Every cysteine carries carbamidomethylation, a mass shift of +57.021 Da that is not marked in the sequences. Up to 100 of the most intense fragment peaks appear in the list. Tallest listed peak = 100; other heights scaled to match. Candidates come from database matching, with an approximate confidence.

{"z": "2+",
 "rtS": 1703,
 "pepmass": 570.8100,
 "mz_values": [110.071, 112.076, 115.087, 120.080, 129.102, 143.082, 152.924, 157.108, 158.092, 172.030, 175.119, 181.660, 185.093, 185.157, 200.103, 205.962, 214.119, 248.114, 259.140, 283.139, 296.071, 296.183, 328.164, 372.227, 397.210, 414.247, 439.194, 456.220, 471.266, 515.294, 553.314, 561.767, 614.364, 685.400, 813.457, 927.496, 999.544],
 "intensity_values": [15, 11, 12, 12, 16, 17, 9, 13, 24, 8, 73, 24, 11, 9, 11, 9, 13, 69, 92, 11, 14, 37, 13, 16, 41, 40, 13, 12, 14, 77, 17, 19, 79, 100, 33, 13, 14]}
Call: AAANQAVTPAAR (confidence 99%)
Chemical formula: C47H81N17O16 | Monoisotopic mass: 1139.6047 Da | Intensity explained: 54% | Bond coverage: 8 of 11 | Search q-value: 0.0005 | Observed mass: 1139.605 Da | Termini: one end was not made by the enzyme
Fragment ions:
mz,ion
175.119,y1
414.247,y4
515.294,y5
614.364,y6
685.400,y7
813.457,y8
927.496,y9
143.082,b2
214.119,b3
328.164,b4
456.220,b5
157.108,y1-18
158.092,y1-17
439.194,b5-17
115.087,a2
200.103,int QA

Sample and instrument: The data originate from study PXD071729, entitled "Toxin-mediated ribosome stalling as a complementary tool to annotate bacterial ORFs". Material from Mycobacterium tuberculosis H37Rv was analysed. Protease for the digest: trypsin. Acquisition instrument: Orbitrap Eclipse.